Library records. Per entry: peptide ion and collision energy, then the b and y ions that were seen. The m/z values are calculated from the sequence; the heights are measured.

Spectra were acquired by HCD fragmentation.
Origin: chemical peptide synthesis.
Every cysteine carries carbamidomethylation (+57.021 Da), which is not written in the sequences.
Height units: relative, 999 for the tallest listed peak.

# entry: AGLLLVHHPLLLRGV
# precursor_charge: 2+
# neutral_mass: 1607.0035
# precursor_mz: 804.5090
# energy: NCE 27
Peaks
Mz=242.150, intensity=170, ann=b3; Mz=331.209, intensity=60, ann=y3; Mz=355.234, intensity=300, ann=b4; Mz=444.293, intensity=70, ann=y4; Mz=452.790, intensity=40, ann=y8++; Mz=468.318, intensity=320, ann=b5; Mz=521.319, intensity=240, ann=y9++; Mz=557.377, intensity=50, ann=y5; Mz=567.386, intensity=200, ann=b6; Mz=570.854, intensity=150, ann=y10++
Mz=627.396, intensity=200, ann=y11++; Mz=683.938, intensity=120, ann=y12++; Mz=704.445, intensity=400, ann=b7; Mz=717.459, intensity=180, ann=b13++; Mz=740.480, intensity=50, ann=y13++; Mz=745.970, intensity=50, ann=b14++; Mz=767.514, intensity=999, ann=y7; Mz=841.504, intensity=480, ann=b8; Mz=904.573, intensity=709, ann=y8; Mz=1041.632, intensity=819, ann=y9
Mz=1051.641, intensity=40, ann=b10; Mz=1140.700, intensity=300, ann=y10; Mz=1253.784, intensity=150, ann=y11
END

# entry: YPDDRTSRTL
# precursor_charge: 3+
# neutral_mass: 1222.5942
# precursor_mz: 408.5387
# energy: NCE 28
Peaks
Mz=367.219, intensity=60, ann=y6++; Mz=424.733, intensity=310, ann=y7++; Mz=482.246, intensity=190, ann=y8++; Mz=530.773, intensity=999, ann=y9++; Mz=577.330, intensity=10, ann=y5
END

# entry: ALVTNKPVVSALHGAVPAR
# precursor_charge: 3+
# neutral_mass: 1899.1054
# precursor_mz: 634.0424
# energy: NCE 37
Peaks
Mz=175.119, intensity=380, ann=y1; Mz=185.128, intensity=669, ann=b2; Mz=284.197, intensity=90, ann=b3; Mz=343.209, intensity=240, ann=y3; Mz=354.201, intensity=450, ann=y7++; Mz=385.245, intensity=50, ann=b4; Mz=442.277, intensity=90, ann=y4; Mz=489.778, intensity=40, ann=y10++; Mz=513.314, intensity=110, ann=y5; Mz=539.312, intensity=130, ann=y11++
Mz=570.336, intensity=999, ann=y6; Mz=588.846, intensity=60, ann=y12++; Mz=637.372, intensity=420, ann=y13++; Mz=701.420, intensity=60, ann=y14++; Mz=707.395, intensity=689, ann=y7; Mz=808.965, intensity=50, ann=y16++; Mz=820.479, intensity=220, ann=y8; Mz=858.499, intensity=40, ann=y17++; Mz=891.516, intensity=120, ann=y9; Mz=978.548, intensity=380, ann=y10
Mz=1077.616, intensity=210, ann=y11; Mz=1176.685, intensity=90, ann=y12; Mz=1273.738, intensity=500, ann=y13
END

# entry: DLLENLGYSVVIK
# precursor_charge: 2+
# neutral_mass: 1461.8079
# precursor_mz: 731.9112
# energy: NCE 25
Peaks
Mz=147.113, intensity=110, ann=y1; Mz=229.118, intensity=529, ann=b2; Mz=260.197, intensity=120, ann=y2; Mz=342.202, intensity=280, ann=b3; Mz=359.265, intensity=100, ann=y3; Mz=458.334, intensity=50, ann=y4; Mz=471.245, intensity=140, ann=b4; Mz=496.792, intensity=10, ann=y9++; Mz=545.366, intensity=150, ann=y5; Mz=561.314, intensity=20, ann=y10++
Mz=585.288, intensity=110, ann=b5; Mz=617.856, intensity=180, ann=y11++; Mz=698.372, intensity=210, ann=b6; Mz=708.429, intensity=150, ann=y6; Mz=755.393, intensity=20, ann=b7; Mz=765.451, intensity=999, ann=y7; Mz=878.535, intensity=240, ann=y8; Mz=918.457, intensity=30, ann=b8; Mz=992.578, intensity=509, ann=y9; Mz=1121.620, intensity=500, ann=y10
Mz=1203.626, intensity=20, ann=b11; Mz=1234.704, intensity=140, ann=y11; Mz=1316.710, intensity=10, ann=b12
END

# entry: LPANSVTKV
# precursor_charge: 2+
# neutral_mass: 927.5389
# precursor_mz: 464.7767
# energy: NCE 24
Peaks
Mz=118.086, intensity=20, ann=y1; Mz=211.144, intensity=60, ann=b2; Mz=246.181, intensity=30, ann=y2; Mz=282.181, intensity=20, ann=b3; Mz=347.229, intensity=30, ann=y3; Mz=396.224, intensity=10, ann=b4; Mz=406.237, intensity=30, ann=b8++; Mz=408.235, intensity=999, ann=y8++; Mz=533.329, intensity=20, ann=y5; Mz=582.325, intensity=20, ann=b6
Mz=647.372, intensity=50, ann=y6; Mz=683.372, intensity=60, ann=b7; Mz=718.409, intensity=150, ann=y7; Mz=811.467, intensity=20, ann=b8; Mz=815.462, intensity=160, ann=y8
END

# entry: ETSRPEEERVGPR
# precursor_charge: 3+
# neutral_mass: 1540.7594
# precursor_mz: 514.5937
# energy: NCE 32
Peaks
Mz=175.119, intensity=110, ann=y1; Mz=231.098, intensity=20, ann=b2; Mz=272.172, intensity=70, ann=y2; Mz=292.685, intensity=170, ann=y5++; Mz=329.193, intensity=80, ann=y3; Mz=357.206, intensity=999, ann=y6++; Mz=421.728, intensity=190, ann=y7++; Mz=428.262, intensity=110, ann=y4; Mz=474.231, intensity=30, ann=b4; Mz=534.775, intensity=509, ann=y9++
Mz=557.760, intensity=120, ann=b9++; Mz=571.283, intensity=30, ann=b5; Mz=635.805, intensity=30, ann=b11++; Mz=684.331, intensity=70, ann=b12++; Mz=700.326, intensity=120, ann=b6; Mz=829.369, intensity=350, ann=b7; Mz=958.411, intensity=50, ann=b8
END

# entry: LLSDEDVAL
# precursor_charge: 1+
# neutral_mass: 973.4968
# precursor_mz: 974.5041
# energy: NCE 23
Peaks
Mz=227.175, intensity=30, ann=b2; Mz=302.207, intensity=10, ann=y3; Mz=314.207, intensity=20, ann=b3; Mz=429.234, intensity=50, ann=b4; Mz=546.277, intensity=20, ann=y5; Mz=558.277, intensity=120, ann=b5; Mz=661.304, intensity=20, ann=y6; Mz=673.304, intensity=450, ann=b6; Mz=748.336, intensity=80, ann=y7; Mz=772.372, intensity=999, ann=b7
Mz=843.409, intensity=719, ann=b8; Mz=861.420, intensity=20, ann=y8
END

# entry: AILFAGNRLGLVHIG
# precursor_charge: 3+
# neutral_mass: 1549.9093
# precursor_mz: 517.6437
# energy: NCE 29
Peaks
Mz=185.128, intensity=569, ann=b2; Mz=189.123, intensity=50, ann=y2; Mz=298.213, intensity=160, ann=b3; Mz=326.182, intensity=200, ann=y3; Mz=425.251, intensity=30, ann=y4; Mz=445.281, intensity=20, ann=b4; Mz=516.318, intensity=70, ann=b5; Mz=518.307, intensity=280, ann=y10++; Mz=553.825, intensity=619, ann=y11++; Mz=595.356, intensity=20, ann=y6
Mz=627.359, intensity=809, ann=y12++; Mz=683.901, intensity=999, ann=y13++; Mz=708.440, intensity=20, ann=y7; Mz=1035.606, intensity=20, ann=y10; Mz=1106.643, intensity=30, ann=y11
END

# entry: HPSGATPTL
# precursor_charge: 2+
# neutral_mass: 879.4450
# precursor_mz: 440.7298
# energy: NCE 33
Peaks
Mz=132.102, intensity=450, ann=y1; Mz=233.150, intensity=150, ann=y2; Mz=235.119, intensity=999, ann=b2; Mz=276.132, intensity=20, ann=b6++; Mz=322.151, intensity=20, ann=b3; Mz=330.202, intensity=260, ann=y3; Mz=375.182, intensity=10, ann=b8++; Mz=379.172, intensity=40, ann=b4; Mz=450.210, intensity=220, ann=b5; Mz=551.257, intensity=879, ann=b6
Mz=648.310, intensity=10, ann=b7; Mz=749.358, intensity=90, ann=b8
END